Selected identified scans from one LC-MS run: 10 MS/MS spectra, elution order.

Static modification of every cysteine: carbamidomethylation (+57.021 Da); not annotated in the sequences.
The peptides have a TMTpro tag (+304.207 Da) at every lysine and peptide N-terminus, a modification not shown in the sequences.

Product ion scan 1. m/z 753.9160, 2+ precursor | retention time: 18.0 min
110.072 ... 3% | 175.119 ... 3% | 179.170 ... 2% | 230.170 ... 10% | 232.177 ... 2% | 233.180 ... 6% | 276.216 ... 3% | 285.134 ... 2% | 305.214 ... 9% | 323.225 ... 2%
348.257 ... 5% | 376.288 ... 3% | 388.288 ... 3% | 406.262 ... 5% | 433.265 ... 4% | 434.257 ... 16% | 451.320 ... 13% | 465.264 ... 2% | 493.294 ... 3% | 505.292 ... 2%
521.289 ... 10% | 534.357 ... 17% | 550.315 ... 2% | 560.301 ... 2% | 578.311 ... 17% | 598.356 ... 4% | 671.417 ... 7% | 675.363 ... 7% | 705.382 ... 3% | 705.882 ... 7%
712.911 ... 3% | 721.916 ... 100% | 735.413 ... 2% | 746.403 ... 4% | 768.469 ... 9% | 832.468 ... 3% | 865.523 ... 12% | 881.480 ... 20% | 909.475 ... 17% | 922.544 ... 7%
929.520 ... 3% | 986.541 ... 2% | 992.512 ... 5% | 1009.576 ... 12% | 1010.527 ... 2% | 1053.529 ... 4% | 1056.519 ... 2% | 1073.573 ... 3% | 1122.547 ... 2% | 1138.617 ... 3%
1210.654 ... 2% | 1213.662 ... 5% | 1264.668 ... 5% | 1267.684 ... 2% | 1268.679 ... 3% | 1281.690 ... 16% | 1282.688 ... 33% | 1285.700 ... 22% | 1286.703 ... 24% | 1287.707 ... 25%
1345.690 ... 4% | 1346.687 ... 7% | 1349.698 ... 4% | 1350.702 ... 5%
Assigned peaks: 451.32 [y1 +K] | 598.36 [y2 +M[+15.9949]] | 735.41 [y3 +H] | 832.47 [y4 +P] | 929.52 [y5 +P] | 465.26 [y5²⁺] | 986.54 [y6 +G] | 1073.57 [y7 +S] | 434.26 [b1 +E] | 521.29 [b2 +S] | 578.31 [b3 +G] | 675.36 [b4 +P] | 909.48 [b6 +PH] | 1056.52 [b7 +M[+15.9949]] | 534.36 [y2-CH4SO] | 671.42 [y3-CH4SO] | 768.47 [y4-CH4SO] | 865.52 [y5-CH4SO] | 433.27 [y5-CH4SO²⁺] | 922.54 [y6-CH4SO] | 1009.58 [y7-CH4SO] | 560.30 [b3-H2O] | 992.51 [b7-CH4SO] | 406.26 [a1] | 493.29 [a2] | 550.32 [a3] | 881.48 [a6] | 721.92 [precursor-CH4SO²⁺] | 110.07 [Imm-H] | 305.21 [cleaved tag]
Proposed peptide: ESGPPHM[+15.9949]K
Confidence: 99%
Other possibilities: none
Chemical formula: C53[13C]14H109N13[15N]4O19S; Bond coverage: 7 of 7

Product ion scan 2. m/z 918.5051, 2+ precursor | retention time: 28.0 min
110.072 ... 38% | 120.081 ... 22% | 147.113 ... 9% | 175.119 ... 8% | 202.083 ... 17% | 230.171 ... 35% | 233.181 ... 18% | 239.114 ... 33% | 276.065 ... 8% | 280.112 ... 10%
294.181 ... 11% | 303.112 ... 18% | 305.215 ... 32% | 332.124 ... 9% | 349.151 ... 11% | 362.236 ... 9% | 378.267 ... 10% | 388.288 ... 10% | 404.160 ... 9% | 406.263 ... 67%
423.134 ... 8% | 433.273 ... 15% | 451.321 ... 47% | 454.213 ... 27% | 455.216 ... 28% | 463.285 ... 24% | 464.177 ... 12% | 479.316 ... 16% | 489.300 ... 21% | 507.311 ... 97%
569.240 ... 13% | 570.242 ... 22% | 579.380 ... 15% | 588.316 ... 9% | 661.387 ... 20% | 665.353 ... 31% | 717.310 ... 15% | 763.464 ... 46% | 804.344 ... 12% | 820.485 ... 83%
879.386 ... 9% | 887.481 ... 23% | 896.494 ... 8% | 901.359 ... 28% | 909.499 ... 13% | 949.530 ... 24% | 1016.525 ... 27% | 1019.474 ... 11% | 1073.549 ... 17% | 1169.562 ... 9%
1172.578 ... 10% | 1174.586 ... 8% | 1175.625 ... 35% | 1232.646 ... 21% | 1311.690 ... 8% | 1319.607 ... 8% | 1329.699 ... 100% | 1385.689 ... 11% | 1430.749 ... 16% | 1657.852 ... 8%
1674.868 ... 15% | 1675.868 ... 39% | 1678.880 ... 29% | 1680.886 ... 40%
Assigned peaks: 451.32 [y1 +K] | 579.38 [y2 +Q] | 763.46 [y4 +PS] | 820.49 [y5 +G] | 949.53 [y6 +E] | 1175.63 [y8 +PE] | 588.32 [y8²⁺] | 1232.65 [y9 +G] | 1329.70 [y10 +P] | 665.35 [y10²⁺] | 1430.75 [y11 +T] | 406.26 [b1 +T] | 507.31 [b2 +T] | 661.39 [b4 +PG] | 887.48 [b6 +PE] | 1016.53 [b7 +E] | 1073.55 [b8 +G] | 1385.69 [b11 +PSQ] | 1311.69 [y10-H2O] | 489.30 [b2-H2O] | 378.27 [a1] | 479.32 [a2] | 909.50 [precursor-H2O²⁺] | 305.22 [cleaved tag]
Proposed peptide: TTPGPEEGPSQK
Confidence: 99%
Other possibilities: none
Chemical formula: C67[13C]14H132N16[15N]4O27; Bond coverage: 9 of 11

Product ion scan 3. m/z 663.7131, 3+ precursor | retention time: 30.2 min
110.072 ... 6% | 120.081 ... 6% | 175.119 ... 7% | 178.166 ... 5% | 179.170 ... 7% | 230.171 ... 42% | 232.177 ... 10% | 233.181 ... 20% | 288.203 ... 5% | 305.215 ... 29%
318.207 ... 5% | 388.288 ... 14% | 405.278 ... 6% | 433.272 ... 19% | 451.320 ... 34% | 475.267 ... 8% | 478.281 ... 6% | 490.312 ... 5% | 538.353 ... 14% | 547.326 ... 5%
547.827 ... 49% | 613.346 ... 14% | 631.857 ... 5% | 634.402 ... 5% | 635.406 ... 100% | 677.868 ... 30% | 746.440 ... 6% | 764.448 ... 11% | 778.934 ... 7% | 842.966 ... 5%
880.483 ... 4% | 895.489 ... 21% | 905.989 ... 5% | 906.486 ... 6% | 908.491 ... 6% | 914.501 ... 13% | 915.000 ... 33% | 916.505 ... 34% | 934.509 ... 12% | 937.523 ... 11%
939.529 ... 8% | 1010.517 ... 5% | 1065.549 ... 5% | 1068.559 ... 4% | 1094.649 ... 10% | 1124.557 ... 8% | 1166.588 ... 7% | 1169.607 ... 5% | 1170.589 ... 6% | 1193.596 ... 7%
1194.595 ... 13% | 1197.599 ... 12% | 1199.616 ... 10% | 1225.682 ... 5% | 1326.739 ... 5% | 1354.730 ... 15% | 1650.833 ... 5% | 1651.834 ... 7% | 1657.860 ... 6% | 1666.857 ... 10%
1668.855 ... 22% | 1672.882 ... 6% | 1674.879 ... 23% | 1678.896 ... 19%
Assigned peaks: 451.32 [y1 +K] | 538.35 [y2 +S] | 635.41 [y3 +P] | 318.21 [y3²⁺] | 764.45 [y4 +E] | 895.49 [y5 +M] | 1010.52 [y6 +D] | 1124.56 [y7 +N] | 778.93 [y8²⁺ +K] | 433.27 [b1 +Q] | 490.31 [b3²⁺ +KN] | 1094.65 [b4 +D] | 547.83 [b4²⁺] | 1225.68 [b5 +M] | 613.35 [b5²⁺] | 1354.73 [b6 +E] | 677.87 [b6²⁺] | 746.44 [y4-H2O] | 405.28 [a1] | 1326.74 [a6] | 305.22 [cleaved tag]
Proposed peptide: QKNDMEPSK
Confidence: 99%
Other possibilities: none
Chemical formula: C67[13C]21H148N16[15N]6O26S; Bond coverage: 8 of 8

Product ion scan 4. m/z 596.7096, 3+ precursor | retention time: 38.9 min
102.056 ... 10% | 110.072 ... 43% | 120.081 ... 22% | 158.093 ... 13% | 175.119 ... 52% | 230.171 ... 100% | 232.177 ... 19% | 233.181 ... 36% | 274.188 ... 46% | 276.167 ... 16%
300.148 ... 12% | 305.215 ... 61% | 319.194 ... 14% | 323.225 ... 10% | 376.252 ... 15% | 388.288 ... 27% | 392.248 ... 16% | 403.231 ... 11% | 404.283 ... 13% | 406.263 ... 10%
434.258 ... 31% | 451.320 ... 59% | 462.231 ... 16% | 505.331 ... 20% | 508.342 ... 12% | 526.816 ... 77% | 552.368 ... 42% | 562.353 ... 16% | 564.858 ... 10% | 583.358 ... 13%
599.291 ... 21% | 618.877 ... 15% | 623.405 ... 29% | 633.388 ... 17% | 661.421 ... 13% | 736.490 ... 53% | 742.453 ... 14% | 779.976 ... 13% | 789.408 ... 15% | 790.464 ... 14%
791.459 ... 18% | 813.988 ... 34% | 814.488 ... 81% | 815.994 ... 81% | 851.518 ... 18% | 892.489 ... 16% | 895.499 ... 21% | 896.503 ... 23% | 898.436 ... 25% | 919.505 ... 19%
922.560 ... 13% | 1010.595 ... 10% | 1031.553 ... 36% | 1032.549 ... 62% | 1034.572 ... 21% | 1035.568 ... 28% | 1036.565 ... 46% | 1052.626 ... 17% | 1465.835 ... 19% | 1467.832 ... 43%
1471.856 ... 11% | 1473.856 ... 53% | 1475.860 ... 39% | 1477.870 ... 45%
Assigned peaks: 451.32 [y1 +K] | 552.37 [y2 +T] | 623.41 [y3 +A] | 736.49 [y4 +L] | 851.52 [y5 +D] | 922.56 [y6 +A] | 434.26 [b1 +E] | 1052.63 [b4 +KAD] | 526.82 [b4²⁺] | 583.36 [b5²⁺ +L] | 618.88 [b6²⁺ +A] | 406.26 [a1] | 102.06 [Imm-E] | 305.22 [cleaved tag]
Proposed peptide: EKADLATK
Confidence: 99%
Other possibilities: none
Chemical formula: C61[13C]21H141N13[15N]6O23; Bond coverage: 7 of 7

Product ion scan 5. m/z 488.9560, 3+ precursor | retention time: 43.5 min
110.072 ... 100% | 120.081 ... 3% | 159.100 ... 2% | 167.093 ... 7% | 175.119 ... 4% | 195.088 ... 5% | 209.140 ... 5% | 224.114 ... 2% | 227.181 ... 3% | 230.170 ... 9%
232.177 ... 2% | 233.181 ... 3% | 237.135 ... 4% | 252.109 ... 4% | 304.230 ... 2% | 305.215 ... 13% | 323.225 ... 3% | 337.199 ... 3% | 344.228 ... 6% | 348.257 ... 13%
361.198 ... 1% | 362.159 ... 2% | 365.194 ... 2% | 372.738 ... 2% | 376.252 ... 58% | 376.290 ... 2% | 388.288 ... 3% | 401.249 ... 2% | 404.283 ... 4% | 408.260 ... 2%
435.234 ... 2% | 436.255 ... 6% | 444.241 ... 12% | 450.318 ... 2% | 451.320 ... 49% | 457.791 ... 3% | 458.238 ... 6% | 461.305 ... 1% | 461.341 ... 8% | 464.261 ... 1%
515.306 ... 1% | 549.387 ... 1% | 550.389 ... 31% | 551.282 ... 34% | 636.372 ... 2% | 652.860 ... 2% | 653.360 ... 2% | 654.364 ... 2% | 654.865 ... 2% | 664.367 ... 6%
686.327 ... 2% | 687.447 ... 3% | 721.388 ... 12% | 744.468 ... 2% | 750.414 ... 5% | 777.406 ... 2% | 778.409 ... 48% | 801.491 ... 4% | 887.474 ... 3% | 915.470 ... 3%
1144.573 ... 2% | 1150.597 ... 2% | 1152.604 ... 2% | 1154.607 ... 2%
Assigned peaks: 451.32 [y1 +K] | 550.39 [y2 +V] | 687.45 [y3 +H] | 344.23 [y3²⁺] | 744.47 [y4 +G] | 372.74 [y4²⁺] | 801.49 [y5 +G] | 401.25 [y5²⁺] | 457.79 [y6²⁺ +L] | 515.31 [y7²⁺ +D] | 436.26 [b1 +M] | 551.28 [b2 +D] | 664.37 [b3 +L] | 721.39 [b4 +G] | 778.41 [b5 +G] | 915.47 [b6 +H] | 458.24 [b6²⁺] | 408.26 [a1] | 636.37 [a3] | 750.41 [a5] | 887.47 [a6] | 167.09 [GH-CO internal] | 195.09 [GH internal] | 209.14 [HV-CO internal] | 237.14 [HV internal] | 252.11 [GGH internal] | 365.19 [LGGH internal] | 110.07 [Imm-H] | 305.22 [cleaved tag]
Proposed peptide: MDLGGHVK
Confidence: 99%
Other possibilities: none
Chemical formula: C52[13C]14H111N13[15N]4O17S; Bond coverage: 7 of 7

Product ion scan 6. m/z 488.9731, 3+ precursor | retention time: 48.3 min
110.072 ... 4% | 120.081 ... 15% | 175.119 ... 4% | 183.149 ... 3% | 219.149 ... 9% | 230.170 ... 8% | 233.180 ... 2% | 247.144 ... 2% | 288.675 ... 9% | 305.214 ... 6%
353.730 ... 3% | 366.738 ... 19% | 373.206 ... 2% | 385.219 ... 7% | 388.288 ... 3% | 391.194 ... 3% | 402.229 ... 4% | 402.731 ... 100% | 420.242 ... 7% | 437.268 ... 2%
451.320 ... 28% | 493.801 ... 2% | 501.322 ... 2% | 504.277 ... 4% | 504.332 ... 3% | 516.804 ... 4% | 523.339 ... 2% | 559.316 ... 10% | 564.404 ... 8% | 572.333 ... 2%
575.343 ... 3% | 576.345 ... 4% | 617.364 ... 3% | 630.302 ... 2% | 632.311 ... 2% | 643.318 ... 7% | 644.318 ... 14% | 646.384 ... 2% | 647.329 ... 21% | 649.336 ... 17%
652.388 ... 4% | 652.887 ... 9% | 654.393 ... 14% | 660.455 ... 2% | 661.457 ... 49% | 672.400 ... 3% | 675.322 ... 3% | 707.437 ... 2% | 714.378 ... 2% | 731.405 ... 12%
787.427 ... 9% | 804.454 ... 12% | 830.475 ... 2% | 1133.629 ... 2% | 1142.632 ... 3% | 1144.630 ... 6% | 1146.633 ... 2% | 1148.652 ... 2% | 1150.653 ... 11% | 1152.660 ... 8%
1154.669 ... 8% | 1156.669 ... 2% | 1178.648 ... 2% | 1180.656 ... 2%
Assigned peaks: 451.32 [y1 +K] | 564.40 [y2 +L] | 661.46 [y3 +P] | 523.34 [y6²⁺ +RLD] | 420.24 [b1 +D] | 576.35 [b2 +R] | 288.68 [b2²⁺] | 804.45 [b4 +LD] | 402.73 [b4²⁺] | 559.32 [b2-NH3] | 672.40 [b3-NH3] | 787.43 [b4-NH3] | 385.22 [RLD internal] | 305.21 [cleaved tag]
Proposed peptide: DRLDPLK
Confidence: 99%
Other possibilities: none
Chemical formula: C53[13C]14H115N13[15N]4O18; Bond coverage: 5 of 6

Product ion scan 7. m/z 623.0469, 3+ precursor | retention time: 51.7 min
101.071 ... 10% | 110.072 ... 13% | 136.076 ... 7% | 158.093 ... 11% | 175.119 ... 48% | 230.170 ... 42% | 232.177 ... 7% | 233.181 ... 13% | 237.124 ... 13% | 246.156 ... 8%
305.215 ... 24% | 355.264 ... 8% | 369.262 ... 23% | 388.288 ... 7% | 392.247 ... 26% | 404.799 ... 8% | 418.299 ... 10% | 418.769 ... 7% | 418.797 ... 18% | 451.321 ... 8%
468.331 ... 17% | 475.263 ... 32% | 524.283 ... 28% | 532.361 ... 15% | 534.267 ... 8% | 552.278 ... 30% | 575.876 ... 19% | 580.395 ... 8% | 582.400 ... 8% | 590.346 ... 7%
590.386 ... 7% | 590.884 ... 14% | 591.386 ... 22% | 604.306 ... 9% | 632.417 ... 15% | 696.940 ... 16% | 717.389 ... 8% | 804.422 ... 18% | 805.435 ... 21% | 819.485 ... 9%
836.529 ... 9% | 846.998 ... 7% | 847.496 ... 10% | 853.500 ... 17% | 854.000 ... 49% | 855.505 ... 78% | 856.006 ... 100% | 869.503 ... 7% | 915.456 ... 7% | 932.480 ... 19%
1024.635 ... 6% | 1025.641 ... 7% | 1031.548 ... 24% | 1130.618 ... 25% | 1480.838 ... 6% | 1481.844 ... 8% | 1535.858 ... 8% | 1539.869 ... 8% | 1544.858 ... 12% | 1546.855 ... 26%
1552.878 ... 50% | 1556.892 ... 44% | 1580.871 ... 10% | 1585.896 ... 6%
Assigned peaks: 175.12 [y1 +R] | 246.16 [y2 +A] | 475.26 [y4 +QT] | 604.31 [y5 +E] | 717.39 [y6 +L] | 804.42 [y7 +S] | 932.48 [y8 +Q] | 1031.55 [y9 +V] | 1130.62 [y10 +V] | 369.26 [b1²⁺ +K] | 418.80 [b2²⁺ +V] | 468.33 [b3²⁺ +V] | 532.36 [b4²⁺ +Q] | 575.88 [b5²⁺ +S] | 632.42 [b6²⁺ +L] | 696.94 [b7²⁺ +E] | 158.09 [y1-NH3] | 915.46 [y8-NH3] | 101.07 [Imm-Q] | 305.22 [cleaved tag]
Proposed peptide: KVVQSLEQTAR
Confidence: 99%
Other possibilities: none
Chemical formula: C69[13C]14H145N19[15N]4O24; Bond coverage: 9 of 10

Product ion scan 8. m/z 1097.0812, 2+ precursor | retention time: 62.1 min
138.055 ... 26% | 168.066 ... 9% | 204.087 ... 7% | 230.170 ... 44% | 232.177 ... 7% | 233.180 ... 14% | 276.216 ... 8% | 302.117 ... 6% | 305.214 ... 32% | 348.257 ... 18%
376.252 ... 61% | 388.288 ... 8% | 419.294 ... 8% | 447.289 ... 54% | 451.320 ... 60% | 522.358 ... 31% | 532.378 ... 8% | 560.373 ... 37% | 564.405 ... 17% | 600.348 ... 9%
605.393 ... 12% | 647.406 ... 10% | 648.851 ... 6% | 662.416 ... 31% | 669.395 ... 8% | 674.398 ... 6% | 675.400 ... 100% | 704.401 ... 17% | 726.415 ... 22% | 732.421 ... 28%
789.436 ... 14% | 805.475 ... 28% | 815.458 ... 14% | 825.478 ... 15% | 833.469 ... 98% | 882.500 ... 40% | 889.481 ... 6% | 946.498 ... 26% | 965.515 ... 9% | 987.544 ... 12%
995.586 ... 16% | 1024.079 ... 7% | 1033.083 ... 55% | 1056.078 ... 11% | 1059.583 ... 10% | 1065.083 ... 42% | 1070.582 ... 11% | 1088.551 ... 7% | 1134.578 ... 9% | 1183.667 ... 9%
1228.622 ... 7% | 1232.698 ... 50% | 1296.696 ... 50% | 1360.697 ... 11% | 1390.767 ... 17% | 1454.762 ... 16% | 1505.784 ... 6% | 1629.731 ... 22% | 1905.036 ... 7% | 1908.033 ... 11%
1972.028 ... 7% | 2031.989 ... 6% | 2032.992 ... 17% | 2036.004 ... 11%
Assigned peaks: 451.32 [y1 +K] | 522.36 [y2 +A] | 669.40 [y3 +M[+15.9949]] | 726.42 [y4 +G] | 889.48 [y5 +Y] | 946.50 [y6 +G] | 1059.58 [y7 +I] | 1360.70 [y10 +PGM[+15.9949]] | 376.25 [b1 +A] | 447.29 [b2 +A] | 560.37 [b3 +L] | 675.40 [b4 +D] | 732.42 [b5 +G] | 833.47 [b6 +T] | 987.54 [b8 +PG] | 1134.58 [b9 +M[+15.9949]] | 605.39 [y3-CH4SO] | 662.42 [y4-CH4SO] | 825.48 [y5-CH4SO] | 882.50 [y6-CH4SO] | 995.59 [y7-CH4SO] | 1296.70 [y10-CH4SO] | 1454.76 [y12-CH4SO] | 815.46 [b6-H2O] | 1070.58 [b9-CH4SO] | 1183.67 [b10-CH4SO] | 348.26 [a1] | 419.29 [a2] | 532.38 [a3] | 647.41 [a4] | 805.48 [a6] | 1065.08 [precursor-CH4SO²⁺] | 302.12 [PGM[+15.9949] internal] | 305.21 [cleaved tag]
Proposed peptide: AALDGTPGM[+15.9949]IGYGM[+15.9949]AK
Confidence: 99%
Other possibilities: none
Chemical formula: C83[13C]14H159N19[15N]4O29S2; Bond coverage: 14 of 15

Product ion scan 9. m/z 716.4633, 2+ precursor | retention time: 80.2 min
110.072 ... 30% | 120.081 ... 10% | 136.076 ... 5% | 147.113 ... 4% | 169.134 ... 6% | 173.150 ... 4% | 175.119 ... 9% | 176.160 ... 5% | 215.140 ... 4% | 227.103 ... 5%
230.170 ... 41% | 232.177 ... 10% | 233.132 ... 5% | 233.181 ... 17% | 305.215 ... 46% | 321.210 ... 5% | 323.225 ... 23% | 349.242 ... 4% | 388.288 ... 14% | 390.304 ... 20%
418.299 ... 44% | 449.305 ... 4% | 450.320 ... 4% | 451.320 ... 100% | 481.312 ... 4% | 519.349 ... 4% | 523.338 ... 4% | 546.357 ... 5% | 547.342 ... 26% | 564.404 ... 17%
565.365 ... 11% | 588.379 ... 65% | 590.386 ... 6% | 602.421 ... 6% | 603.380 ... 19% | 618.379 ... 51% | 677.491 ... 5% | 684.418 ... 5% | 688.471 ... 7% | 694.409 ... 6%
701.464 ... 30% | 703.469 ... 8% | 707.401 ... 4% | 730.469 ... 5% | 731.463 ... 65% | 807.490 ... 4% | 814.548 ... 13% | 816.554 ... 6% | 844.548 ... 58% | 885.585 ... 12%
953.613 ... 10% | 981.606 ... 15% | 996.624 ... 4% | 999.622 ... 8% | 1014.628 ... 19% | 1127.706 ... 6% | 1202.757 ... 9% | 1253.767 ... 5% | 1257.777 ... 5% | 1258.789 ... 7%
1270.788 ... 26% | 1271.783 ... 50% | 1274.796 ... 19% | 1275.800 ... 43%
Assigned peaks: 451.32 [y1 +K] | 588.38 [y2 +H] | 701.46 [y3 +L] | 814.55 [y4 +L] | 885.59 [y5 +A] | 1014.63 [y6 +E] | 418.30 [b1 +I] | 547.34 [b2 +E] | 618.38 [b3 +A] | 731.46 [b4 +L] | 844.55 [b5 +L] | 981.61 [b6 +H] | 996.62 [y6-H2O] | 390.30 [a1] | 519.35 [a2] | 590.39 [a3] | 703.47 [a4] | 816.55 [a5] | 953.61 [a6] | 110.07 [Imm-H] | 305.22 [cleaved tag]
Proposed peptide: IEALLHK
Confidence: 99%
Other possibilities: none
Chemical formula: C54[13C]14H116N12[15N]4O16; Bond coverage: 6 of 6

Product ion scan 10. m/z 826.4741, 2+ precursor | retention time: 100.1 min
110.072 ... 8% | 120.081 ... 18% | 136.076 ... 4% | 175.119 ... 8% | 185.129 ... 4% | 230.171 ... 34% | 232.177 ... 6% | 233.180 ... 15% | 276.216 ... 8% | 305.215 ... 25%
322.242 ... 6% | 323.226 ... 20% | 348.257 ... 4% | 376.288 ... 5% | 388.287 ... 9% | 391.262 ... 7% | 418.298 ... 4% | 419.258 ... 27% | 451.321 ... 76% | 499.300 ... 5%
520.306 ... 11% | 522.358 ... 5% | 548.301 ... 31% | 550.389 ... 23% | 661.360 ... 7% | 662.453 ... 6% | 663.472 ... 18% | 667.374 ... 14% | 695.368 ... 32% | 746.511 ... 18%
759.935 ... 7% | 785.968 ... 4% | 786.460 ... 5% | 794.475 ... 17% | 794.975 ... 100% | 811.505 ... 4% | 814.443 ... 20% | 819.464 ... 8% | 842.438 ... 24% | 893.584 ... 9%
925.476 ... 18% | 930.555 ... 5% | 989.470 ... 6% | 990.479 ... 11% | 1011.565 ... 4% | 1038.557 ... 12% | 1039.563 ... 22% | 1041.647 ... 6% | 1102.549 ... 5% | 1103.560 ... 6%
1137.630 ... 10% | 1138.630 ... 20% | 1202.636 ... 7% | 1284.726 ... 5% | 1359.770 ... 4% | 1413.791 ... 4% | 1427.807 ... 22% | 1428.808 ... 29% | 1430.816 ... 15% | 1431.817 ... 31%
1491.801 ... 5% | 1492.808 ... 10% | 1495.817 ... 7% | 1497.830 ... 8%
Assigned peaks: 451.32 [y1 +K] | 550.39 [y2 +V] | 663.47 [y3 +L] | 419.26 [b1 +N] | 548.30 [b2 +E] | 695.37 [b3 +F] | 842.44 [b4 +F] | 989.47 [b5 +M[+15.9949]] | 1102.55 [b6 +L] | 746.51 [y4-CH4SO] | 893.58 [y5-CH4SO] | 925.48 [b5-CH4SO] | 1038.56 [b6-CH4SO] | 1137.63 [b7-CH4SO] | 391.26 [a1] | 520.31 [a2] | 667.37 [a3] | 814.44 [a4] | 794.48 [precursor-CH4SO²⁺] | 120.08 [Imm-F] | 305.22 [cleaved tag] | 1103.56 [b6+i]
Proposed peptide: NEFFM[+15.9949]LVK
Confidence: 99%
Other possibilities: none
Chemical formula: C65[13C]14H124N12[15N]4O19S; Bond coverage: 7 of 7

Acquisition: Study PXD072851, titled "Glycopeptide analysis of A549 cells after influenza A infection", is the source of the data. The sample: organism: Homo sapiens; influenza A virus; strain: A549; material: cells; fraction: F14. Enzymatic digestion was performed using trypsin. Precursors were fragmented using HCD.